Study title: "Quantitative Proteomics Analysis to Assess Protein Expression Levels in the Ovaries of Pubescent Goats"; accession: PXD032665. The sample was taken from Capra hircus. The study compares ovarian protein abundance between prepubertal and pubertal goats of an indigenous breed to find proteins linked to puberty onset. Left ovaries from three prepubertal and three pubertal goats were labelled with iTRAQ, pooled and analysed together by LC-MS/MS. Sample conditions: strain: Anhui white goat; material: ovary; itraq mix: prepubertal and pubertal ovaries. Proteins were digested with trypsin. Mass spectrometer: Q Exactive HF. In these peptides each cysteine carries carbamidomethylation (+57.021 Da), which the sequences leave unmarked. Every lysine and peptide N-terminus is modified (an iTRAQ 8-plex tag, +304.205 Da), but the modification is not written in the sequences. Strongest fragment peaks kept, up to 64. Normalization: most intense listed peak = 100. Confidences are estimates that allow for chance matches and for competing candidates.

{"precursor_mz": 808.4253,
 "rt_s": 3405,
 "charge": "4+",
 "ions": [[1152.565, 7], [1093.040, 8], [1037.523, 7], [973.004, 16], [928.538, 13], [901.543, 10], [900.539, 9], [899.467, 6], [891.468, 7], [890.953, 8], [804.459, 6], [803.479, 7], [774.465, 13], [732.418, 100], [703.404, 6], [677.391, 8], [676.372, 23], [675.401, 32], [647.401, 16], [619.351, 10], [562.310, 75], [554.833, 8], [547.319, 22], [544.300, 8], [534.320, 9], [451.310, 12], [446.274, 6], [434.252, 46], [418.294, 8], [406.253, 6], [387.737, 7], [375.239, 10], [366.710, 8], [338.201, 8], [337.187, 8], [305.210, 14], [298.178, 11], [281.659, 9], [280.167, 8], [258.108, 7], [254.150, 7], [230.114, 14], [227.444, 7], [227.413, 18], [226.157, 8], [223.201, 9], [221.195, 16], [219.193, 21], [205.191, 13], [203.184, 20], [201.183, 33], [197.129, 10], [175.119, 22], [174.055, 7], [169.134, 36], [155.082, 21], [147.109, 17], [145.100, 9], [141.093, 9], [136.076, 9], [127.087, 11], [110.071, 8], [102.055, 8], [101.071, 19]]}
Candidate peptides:
1) EQLGPVTQEFW(+31.99)DNLEKETASLR, probability 85%
2) something unlisted, probability 15%
Monoisotopic mass: 3229.6716 Da | Precursor error: +0.1 ppm | Share of listed intensity explained: 66% | Bond coverage: 15 of 21 | Precursor neutral mass: 3229.672 Da
Peak assignments:
175.119 → y1
375.239 → y3
446.274 → y4
547.319 → y5
676.372 → y6
554.833 → y7(2+)
619.351 → y8(2+)
899.467 → y12(2+)
973.004 → y13(2+)
1037.523 → y14(2+)
434.252 → b1
562.310 → b2
675.401 → b3
732.418 → b4
928.538 → b6
890.953 → y12-NH3(2+)
1093.040 → y15-NH3(2+)
544.300 → b2-H2O
406.253 → a1
534.320 → a2
647.401 → a3
900.539 → a6
127.087 → int GP-CO
155.082 → int GP
169.134 → int PV-CO
197.129 → int PV
230.114 → int TQ
254.150 → int GPV
258.108 → int QE
280.167 → int PVT-H2O
298.178 → int PVT
101.071 → Q immonium
102.055 → E immonium
305.210 → cleaved tag
901.543 → a6+i